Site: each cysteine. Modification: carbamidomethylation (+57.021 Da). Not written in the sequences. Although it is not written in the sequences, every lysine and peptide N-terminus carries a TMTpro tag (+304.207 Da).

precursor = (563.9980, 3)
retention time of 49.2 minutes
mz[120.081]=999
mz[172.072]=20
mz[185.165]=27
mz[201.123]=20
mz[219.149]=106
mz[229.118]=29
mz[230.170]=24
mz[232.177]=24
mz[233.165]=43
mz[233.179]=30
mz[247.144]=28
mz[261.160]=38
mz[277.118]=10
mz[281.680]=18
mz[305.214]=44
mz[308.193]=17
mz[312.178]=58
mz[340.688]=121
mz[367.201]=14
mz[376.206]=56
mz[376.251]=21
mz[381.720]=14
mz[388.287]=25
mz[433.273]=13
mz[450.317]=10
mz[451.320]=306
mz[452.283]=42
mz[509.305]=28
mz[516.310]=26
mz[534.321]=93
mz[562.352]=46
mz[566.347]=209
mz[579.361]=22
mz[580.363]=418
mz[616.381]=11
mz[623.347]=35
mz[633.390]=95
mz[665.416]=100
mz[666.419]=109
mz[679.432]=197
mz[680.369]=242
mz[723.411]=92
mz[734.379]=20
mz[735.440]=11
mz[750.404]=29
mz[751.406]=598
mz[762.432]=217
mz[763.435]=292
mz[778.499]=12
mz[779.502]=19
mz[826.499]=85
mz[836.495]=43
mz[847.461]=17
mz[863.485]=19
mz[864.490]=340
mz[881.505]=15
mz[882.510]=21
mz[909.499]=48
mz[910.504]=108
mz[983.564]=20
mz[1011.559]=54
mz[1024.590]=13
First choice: FGNGALFVEK, almost certain
PTMs: only the fixed ones
Formula: C67[13C]14H126N14[15N]4O20
Theoretical neutral mass: 1688.9747 Da
Cleavages seen: 9 of 9
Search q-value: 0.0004
Measured neutral mass: 1688.972 Da
Residues the ladder does not order: none
Fragment annotation:
120.081  immonium F
172.072  int GN
201.123  int VE-CO
219.149  int FV-CO
229.118  int VE
233.165  int LF-CO
247.144  int FV
261.160  int LF
281.680  y2-H2O++
305.214  whole tag
451.320  y1
452.283  b1
509.305  b2
534.321  y7++
562.352  y2-H2O
580.363  y2
623.347  b3
679.432  y3
680.369  b4
723.411  a5
734.379  b5-NH3
751.406  b5
826.499  y4
836.495  a6
847.461  b6-NH3
864.490  b6
983.564  a7
1011.559  b7

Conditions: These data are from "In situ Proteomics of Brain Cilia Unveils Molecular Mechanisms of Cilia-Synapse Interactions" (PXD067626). Sample source (organism): Mus musculus. The sample: extract: streptavidin-enriched biotinylated proteins; fraction: fraction 6. Digestion protease: trypsin. The peptide ions were fragmented by HCD.